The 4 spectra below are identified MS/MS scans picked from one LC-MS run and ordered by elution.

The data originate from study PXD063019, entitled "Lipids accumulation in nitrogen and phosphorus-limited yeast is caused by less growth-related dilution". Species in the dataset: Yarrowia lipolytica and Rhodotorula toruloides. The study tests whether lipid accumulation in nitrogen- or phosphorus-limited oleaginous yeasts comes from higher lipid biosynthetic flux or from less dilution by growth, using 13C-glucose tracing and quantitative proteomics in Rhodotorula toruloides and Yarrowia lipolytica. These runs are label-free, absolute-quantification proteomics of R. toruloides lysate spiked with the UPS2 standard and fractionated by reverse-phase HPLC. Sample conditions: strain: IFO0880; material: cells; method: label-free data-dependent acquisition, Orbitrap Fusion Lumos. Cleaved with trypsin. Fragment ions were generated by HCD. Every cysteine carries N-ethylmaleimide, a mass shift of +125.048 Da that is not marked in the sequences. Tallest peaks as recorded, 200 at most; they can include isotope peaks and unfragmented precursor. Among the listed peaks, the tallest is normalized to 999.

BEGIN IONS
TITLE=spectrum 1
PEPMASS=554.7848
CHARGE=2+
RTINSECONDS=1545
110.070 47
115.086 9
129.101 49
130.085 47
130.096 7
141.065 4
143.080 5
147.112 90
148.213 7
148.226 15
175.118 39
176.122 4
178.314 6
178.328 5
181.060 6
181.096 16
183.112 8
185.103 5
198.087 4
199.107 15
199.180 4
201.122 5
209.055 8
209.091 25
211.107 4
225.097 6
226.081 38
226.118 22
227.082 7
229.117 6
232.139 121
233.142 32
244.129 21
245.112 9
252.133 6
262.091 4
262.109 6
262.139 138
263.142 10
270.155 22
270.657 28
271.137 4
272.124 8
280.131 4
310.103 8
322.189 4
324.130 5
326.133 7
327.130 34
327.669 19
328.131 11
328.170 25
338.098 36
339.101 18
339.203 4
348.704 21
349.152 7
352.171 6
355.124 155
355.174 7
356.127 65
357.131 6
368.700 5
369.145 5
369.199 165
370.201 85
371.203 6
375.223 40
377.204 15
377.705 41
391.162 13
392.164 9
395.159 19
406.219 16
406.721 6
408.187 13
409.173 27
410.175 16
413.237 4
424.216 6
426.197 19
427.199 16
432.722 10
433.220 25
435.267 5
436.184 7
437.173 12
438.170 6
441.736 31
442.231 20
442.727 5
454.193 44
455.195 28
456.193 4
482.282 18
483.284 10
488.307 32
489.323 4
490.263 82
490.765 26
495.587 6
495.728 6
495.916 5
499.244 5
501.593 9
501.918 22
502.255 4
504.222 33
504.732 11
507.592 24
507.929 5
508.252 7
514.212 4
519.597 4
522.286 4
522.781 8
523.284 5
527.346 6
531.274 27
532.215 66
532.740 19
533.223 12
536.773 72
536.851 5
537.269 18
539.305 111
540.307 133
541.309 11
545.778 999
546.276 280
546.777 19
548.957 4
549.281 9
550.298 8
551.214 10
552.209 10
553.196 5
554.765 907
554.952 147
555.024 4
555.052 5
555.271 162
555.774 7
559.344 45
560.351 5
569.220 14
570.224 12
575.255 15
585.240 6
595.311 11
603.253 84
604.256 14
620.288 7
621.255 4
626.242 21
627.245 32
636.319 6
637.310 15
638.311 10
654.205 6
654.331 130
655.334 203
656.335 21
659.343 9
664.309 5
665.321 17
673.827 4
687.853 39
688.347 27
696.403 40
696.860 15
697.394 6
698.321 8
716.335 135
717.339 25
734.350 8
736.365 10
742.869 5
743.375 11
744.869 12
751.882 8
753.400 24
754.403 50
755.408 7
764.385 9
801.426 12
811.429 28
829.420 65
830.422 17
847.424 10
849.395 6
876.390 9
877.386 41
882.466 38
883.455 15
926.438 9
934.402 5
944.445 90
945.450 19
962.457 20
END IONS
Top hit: EPADHALIDK [99%]
Mass error: -0.9 ppm | Cleavages seen: 9 of 9
Peak assignments: imm. H (110.070) | y1-H2O (129.101) | y1-NH3 (130.085) | y1 (147.112) | a2 (199.107) | internal ID-CO (201.122) | b2-H2O (209.091) | internal ID (229.117) | y2-H2O (244.129) | y2-NH3 (245.112) | y2 (262.139) | y2 isotope (263.142) | b3-H2O (280.131) | internal HAL (322.189) | internal ADH (324.130) | y6++ (348.704) | y3 (375.223) | b4-H2O (395.159) | y7++ (406.219) | y7++ isotope (406.721) | internal ALID (413.237) | b8++ (424.216) | y8-NH3++ (433.220) | internal HALI (435.267) | y8++ (441.736) | y4 (488.307) | y9++ (490.263) | y9++ isotope (490.765) | b5-H2O (532.215) | b5-H2O isotope (533.223) | precursor-H2O++ (545.778) | precursor-H2O++ isotope (546.276) | precursor-H2O++ 2nd isotope (546.777) | y5 (559.344) | y5 isotope (560.351) | b6-H2O (603.253) | b6-H2O isotope (604.256) | b6 (621.255) | y6 (696.403) | b7-H2O (716.335) | b7-H2O isotope (717.339) | b7 (734.350) | y7 (811.429) | b8-H2O (829.420) | b8-H2O isotope (830.422) | b8 (847.424) | y8 (882.466) | b9-H2O (944.445) | b9-H2O isotope (945.450) | b9 (962.457)

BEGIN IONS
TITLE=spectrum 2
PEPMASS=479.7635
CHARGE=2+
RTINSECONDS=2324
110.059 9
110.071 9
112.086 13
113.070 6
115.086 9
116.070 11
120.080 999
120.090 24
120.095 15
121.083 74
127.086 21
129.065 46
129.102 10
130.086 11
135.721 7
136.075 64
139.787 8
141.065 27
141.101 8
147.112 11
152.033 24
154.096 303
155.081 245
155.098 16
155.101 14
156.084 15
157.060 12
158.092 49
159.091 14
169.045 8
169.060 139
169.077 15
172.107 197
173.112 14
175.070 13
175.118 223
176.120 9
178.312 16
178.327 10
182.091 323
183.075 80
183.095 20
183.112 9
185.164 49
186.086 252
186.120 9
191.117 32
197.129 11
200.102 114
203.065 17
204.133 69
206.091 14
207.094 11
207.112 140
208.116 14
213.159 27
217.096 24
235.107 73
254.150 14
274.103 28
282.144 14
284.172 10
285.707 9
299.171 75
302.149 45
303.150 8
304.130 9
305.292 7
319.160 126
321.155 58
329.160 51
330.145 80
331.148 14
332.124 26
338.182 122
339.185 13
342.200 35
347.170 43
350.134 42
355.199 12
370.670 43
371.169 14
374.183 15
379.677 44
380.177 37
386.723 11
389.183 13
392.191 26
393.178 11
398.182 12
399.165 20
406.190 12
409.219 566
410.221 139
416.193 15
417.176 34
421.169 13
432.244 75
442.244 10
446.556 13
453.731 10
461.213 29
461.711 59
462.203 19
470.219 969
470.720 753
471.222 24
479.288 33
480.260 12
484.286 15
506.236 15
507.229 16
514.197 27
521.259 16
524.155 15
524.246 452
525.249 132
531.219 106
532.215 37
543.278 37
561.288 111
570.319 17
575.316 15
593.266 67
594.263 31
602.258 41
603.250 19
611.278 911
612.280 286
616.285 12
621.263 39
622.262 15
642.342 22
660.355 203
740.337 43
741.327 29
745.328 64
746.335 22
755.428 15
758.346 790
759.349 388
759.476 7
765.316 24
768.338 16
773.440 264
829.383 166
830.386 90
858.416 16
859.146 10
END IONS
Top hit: GQLVEIDGK [90%]
Mass error: -0.7 ppm | Cleavages seen: 7 of 8
Peak assignments: y1-H2O (129.102) | y1-NH3 (130.086) | y1 (147.112) | a2 (158.092) | b2-NH3 (169.060) | b2 (186.086) | y2 (204.133) | b3-NH3 (282.144) | b3 (299.171) | y3 (319.160) | y4 (432.244) | y8-H2O++ (442.244) | y5-H2O (543.278) | y5 (561.288) | y6-H2O (642.342) | y6 (660.355) | y7-H2O (755.428) | y7 (773.440)
Further peaks fit a co-eluting peptide: VIECNVR [z=2] - y1 (175.118) | b2 (213.159) | b3 (342.200) | y4 (616.285) | y5 (745.328) | y6 (858.416)

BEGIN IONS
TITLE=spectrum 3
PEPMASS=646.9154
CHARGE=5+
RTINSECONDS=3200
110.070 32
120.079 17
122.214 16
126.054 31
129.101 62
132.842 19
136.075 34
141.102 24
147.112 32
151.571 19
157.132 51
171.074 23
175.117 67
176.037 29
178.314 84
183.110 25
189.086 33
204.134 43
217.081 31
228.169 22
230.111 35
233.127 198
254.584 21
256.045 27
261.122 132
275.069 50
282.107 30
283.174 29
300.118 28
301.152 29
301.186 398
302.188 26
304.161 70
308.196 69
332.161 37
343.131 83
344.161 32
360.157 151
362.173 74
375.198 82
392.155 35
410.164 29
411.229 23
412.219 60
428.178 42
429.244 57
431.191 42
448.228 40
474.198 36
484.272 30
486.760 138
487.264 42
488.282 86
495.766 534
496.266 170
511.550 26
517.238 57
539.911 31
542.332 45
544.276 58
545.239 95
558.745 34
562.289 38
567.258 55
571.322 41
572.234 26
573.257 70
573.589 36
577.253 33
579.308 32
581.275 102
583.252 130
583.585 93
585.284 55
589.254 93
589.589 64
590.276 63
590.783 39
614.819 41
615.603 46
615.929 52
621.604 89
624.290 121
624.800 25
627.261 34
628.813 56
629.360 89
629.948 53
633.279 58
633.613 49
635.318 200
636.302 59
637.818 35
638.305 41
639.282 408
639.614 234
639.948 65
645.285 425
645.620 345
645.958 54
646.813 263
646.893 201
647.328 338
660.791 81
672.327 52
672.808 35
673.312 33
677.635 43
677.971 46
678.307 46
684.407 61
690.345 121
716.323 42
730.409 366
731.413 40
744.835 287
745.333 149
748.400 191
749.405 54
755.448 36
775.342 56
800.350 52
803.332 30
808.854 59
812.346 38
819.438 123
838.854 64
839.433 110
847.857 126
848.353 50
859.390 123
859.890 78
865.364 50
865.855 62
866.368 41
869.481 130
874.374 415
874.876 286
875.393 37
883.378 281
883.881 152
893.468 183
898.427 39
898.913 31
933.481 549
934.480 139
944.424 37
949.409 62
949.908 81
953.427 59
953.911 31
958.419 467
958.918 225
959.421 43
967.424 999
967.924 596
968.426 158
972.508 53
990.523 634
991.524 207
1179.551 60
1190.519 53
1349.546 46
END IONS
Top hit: ESTQGSFRPEDDHHAAPAPPLPYTSLQPGK [99%]
Mass error: -0.7 ppm | Cleavages seen: 17 of 29
Peak assignments: imm. H (110.070) | imm. F (120.079) | y1-H2O (129.101) | imm. Y (136.075) | y1 (147.112) | a2 (189.086) | y2 (204.134) | b2 (217.081) | internal TQ (230.111) | internal PY-CO (233.127) | internal PY (261.122) | y3-H2O (283.174) | b3-H2O (300.118) | y3 (301.186) | y3 isotope (302.188) | internal PPL (308.196) | internal PYT-H2O (344.161) | internal PYT (362.173) | y4-NH3 (412.219) | b4-H2O (428.178) | y4 (429.244) | internal GSFR (448.228) | y9-H2O++ (486.760) | y9-H2O++ isotope (487.264) | y9++ (495.766) | y9++ isotope (496.266) | y5 (542.332) | internal PYTSL (562.289) | b6-H2O (572.234) | b16+++ (589.254) | b16+++ isotope (589.589) | b17+++ (621.604) | y6 (629.360) | b18+++ (645.285) | b18+++ isotope (645.620) | b18+++ 2nd isotope (645.958) | b19+++ (677.635) | b19+++ isotope (677.971) | b19+++ 2nd isotope (678.307) | internal PYTSLQ (690.345) | y7 (730.409) | y7 isotope (731.413) | b14-H2O++ (803.332) | b14++ (812.346) | b15-H2O++ (838.854) | b15++ (847.857) | b15++ isotope (848.353) | b16-H2O++ (874.374) | b16-H2O++ isotope (874.876) | b8-H2O (875.393) | b16++ (883.378) | b16++ isotope (883.881) | y8 (893.468) | b18-H2O++ (958.419) | b18-H2O++ isotope (958.918) | b18-H2O++ 2nd isotope (959.421) | b18++ (967.424) | b18++ isotope (967.924) | b18++ 2nd isotope (968.426) | y9-H2O (972.508) | y9 (990.523) | y9 isotope (991.524) | b12 (1349.546)

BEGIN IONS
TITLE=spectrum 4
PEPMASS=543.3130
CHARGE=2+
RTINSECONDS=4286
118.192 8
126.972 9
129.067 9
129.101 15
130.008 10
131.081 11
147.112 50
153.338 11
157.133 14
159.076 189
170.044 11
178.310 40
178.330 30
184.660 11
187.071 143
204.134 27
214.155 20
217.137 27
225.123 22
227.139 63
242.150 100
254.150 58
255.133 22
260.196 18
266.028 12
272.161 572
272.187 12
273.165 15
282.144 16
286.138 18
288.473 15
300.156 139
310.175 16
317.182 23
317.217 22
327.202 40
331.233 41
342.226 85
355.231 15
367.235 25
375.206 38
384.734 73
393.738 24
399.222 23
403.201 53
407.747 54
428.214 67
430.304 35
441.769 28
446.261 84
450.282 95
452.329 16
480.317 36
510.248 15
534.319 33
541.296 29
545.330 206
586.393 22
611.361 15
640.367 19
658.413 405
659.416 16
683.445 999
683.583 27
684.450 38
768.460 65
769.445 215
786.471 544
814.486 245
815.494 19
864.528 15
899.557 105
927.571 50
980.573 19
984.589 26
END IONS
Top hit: DAIQIVDALK [99%]
Mass error: -1.3 ppm | Cleavages seen: 8 of 9
Peak assignments: y1-H2O (129.101) | y1 (147.112) | a2 (159.076) | b2 (187.071) | internal IQ-CO (214.155) | internal IQ (242.150) | y2 (260.196) | a3 (272.161) | a3 isotope (273.165) | b3-H2O (282.144) | internal VDA (286.138) | b3 (300.156) | y3 (331.233) | internal IQI (355.231) | y7-H2O++ (384.734) | y7++ (393.738) | internal IVDA (399.222) | b4 (428.214) | y8-NH3++ (441.769) | y4 (446.261) | y8++ (450.282) | b5 (541.296) | y5 (545.330) | b6 (640.367) | y6 (658.413) | y6 isotope (659.416) | y7-H2O (768.460) | y7-NH3 (769.445) | y7 (786.471) | y8 (899.557)
Further peaks fit a co-eluting peptide: TGLMPGVLLGK [z=2] - y2 (204.134) | y3 (317.217) | b4 (403.201) | y4 (430.304) | y6 (586.393) | y7 (683.445) | y8 (814.486) | y9 (927.571) | y10 (984.589)